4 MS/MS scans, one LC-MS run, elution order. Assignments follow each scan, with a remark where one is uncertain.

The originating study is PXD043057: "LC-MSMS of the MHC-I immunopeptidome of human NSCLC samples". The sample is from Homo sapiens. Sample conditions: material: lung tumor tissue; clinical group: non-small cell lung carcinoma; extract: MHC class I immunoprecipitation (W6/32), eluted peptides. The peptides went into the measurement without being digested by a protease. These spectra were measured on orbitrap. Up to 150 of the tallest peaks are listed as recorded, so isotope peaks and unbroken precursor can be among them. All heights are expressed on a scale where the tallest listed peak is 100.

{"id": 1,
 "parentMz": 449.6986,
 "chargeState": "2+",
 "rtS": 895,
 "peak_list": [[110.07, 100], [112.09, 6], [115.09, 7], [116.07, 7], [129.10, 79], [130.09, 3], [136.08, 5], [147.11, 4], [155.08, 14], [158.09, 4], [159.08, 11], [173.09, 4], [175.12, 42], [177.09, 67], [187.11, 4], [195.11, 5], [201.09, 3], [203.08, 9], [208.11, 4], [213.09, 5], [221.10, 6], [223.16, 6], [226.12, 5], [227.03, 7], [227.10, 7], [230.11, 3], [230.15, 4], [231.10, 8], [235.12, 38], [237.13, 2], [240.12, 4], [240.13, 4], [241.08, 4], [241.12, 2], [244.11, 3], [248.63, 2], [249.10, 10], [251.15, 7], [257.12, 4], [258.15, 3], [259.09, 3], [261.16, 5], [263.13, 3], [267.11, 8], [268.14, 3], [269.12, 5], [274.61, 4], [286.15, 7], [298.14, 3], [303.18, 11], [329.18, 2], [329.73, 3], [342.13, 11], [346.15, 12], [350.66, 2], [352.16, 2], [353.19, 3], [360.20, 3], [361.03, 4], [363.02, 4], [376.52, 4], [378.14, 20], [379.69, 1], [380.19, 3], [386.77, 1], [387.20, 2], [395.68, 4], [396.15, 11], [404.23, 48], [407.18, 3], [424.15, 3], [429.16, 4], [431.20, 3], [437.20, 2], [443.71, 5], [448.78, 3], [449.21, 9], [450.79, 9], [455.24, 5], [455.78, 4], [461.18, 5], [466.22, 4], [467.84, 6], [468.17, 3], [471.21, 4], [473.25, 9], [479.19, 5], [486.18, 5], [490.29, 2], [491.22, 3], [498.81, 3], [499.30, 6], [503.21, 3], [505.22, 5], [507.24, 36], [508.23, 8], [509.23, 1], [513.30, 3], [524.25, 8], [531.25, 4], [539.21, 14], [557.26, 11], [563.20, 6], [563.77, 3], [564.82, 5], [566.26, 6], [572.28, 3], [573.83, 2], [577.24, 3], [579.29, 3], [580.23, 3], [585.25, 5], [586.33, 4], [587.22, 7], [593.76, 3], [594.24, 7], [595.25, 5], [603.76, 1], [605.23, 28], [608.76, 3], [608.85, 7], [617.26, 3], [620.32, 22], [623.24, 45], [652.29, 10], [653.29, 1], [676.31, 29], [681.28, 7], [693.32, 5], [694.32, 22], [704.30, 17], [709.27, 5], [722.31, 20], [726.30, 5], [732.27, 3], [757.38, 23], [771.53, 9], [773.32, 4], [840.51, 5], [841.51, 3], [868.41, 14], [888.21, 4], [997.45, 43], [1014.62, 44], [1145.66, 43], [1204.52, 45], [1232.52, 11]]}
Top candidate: HPEDSGVSA
Est. probability: 0.75
Measured neutral mass: 897.383 Da
Interpreted peaks: 110.07 = immonium H, 159.08 = y2-H2O+, 177.09 = y2+, 235.12 = b2+, 258.15 = y3-H2O+, 274.61 = b5-H2O++, 342.13 = internal PED, 346.15 = b3-H2O+, 429.16 = internal PEDS, 461.18 = b4-H2O+, 479.19 = b4+, 486.18 = internal PEDSG, 585.25 = internal PEDSGV, 595.25 = a6+, 605.23 = b6-H2O+, 623.24 = b6+, 694.32 = a7+, 704.30 = b7-H2O+, 722.31 = b7+

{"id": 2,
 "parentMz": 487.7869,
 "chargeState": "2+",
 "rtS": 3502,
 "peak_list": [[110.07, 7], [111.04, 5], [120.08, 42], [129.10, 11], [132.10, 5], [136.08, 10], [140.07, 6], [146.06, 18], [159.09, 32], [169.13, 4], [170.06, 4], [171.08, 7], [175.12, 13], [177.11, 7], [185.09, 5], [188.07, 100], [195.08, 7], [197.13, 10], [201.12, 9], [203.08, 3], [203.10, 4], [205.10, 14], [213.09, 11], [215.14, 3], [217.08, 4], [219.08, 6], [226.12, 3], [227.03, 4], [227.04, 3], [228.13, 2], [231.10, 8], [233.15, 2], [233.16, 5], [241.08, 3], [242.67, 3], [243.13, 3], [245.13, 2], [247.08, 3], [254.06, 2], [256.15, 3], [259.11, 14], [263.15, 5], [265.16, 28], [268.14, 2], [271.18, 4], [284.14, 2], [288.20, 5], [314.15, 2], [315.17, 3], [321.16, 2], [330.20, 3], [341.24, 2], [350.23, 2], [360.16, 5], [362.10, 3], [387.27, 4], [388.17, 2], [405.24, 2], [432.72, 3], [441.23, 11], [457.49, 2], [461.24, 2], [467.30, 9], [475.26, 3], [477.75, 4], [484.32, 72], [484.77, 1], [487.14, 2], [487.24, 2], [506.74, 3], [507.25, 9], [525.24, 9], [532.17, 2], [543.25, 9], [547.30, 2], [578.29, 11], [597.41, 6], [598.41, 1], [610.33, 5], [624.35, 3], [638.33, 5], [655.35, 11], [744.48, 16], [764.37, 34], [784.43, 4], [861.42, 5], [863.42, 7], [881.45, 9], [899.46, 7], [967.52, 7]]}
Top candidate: ETFIPVIR
Est. probability: 0.98
Modifications: none | Calculated monoisotopic mass: 973.5597 Da | Intensity explained: 27% | Measured neutral mass: 973.559 Da
Interpreted peaks: 120.08 = immonium F, 175.12 = y1+, 203.10 = a2+, 213.09 = b2-H2O+, 231.10 = b2+, 242.67 = y4++, 271.18 = y2-NH3+, 288.20 = y2+, 360.16 = b3-H2O+, 387.27 = y3+, 467.30 = y4-NH3+, 484.32 = y4+, 597.41 = y5+, 598.41 = y5+ isotope, 744.48 = y6+

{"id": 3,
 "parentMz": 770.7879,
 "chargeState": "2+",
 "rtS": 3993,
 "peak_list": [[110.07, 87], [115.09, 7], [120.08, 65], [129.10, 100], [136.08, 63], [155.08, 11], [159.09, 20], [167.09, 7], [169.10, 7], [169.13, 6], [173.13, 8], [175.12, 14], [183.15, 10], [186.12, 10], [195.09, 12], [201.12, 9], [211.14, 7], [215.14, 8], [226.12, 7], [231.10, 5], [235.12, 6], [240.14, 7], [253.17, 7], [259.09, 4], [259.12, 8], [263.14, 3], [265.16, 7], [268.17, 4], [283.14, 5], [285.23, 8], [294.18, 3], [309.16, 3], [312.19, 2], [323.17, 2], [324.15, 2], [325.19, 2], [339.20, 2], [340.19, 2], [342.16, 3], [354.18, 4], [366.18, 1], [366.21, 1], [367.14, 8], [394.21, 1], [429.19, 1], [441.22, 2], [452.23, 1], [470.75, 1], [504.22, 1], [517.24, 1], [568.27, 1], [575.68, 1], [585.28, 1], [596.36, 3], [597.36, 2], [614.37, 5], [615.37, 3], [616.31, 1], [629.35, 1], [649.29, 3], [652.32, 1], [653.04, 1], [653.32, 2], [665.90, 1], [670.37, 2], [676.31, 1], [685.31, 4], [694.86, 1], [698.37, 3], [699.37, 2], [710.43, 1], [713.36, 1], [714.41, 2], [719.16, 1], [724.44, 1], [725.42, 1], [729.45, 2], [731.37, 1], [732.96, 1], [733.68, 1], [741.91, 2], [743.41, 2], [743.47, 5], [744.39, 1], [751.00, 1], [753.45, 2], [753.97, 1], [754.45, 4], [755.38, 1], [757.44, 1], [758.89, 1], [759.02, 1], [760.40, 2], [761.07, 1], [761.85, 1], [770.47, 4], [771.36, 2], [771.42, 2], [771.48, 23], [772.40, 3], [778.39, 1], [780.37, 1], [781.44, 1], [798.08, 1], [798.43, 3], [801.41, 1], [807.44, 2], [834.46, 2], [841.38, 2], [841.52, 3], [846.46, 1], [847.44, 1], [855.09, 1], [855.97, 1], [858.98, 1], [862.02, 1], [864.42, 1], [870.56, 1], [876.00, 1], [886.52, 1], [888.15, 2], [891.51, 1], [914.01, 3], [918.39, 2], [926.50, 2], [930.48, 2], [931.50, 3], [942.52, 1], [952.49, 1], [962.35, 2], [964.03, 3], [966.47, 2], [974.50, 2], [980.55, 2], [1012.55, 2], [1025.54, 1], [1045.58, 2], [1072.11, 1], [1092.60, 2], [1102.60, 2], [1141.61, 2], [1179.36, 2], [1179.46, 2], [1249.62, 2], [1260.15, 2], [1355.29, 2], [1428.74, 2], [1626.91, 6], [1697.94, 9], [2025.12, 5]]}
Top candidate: no reliable match
Measured neutral mass: 1539.561 Da

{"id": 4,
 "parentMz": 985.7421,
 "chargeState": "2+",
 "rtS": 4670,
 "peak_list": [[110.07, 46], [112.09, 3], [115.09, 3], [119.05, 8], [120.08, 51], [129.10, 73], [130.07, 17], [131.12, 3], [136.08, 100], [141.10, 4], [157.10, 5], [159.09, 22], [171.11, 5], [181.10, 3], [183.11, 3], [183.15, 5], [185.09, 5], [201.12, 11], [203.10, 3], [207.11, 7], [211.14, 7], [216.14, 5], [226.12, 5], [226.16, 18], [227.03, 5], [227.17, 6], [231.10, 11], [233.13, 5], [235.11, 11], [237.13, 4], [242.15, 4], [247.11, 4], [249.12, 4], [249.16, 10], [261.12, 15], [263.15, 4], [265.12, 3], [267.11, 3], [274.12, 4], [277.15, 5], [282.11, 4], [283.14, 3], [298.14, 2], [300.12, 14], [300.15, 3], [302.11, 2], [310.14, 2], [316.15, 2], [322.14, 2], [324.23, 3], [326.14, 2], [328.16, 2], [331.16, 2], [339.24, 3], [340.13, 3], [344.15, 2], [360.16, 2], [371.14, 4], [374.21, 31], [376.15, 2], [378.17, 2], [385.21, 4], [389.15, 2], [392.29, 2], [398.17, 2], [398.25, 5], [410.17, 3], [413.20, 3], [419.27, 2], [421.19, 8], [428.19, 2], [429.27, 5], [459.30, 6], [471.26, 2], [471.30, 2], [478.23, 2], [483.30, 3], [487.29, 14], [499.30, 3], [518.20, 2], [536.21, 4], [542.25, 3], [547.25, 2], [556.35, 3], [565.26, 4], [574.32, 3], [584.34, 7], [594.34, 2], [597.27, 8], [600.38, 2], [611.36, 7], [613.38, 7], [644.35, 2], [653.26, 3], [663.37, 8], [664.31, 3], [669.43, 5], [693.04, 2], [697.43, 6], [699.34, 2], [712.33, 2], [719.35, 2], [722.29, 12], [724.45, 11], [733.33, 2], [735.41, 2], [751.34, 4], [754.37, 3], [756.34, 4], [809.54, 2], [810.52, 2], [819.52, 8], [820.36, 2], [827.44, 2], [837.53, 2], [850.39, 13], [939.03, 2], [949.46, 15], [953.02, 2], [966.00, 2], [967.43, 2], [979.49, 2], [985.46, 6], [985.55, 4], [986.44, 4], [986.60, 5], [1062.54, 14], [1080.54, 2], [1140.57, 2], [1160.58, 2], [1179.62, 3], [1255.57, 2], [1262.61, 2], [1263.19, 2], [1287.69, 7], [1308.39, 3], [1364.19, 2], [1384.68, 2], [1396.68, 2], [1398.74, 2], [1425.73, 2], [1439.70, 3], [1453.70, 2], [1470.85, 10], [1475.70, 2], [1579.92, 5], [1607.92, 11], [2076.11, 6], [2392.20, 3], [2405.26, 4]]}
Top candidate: no reliable match
Measured neutral mass: 1969.470 Da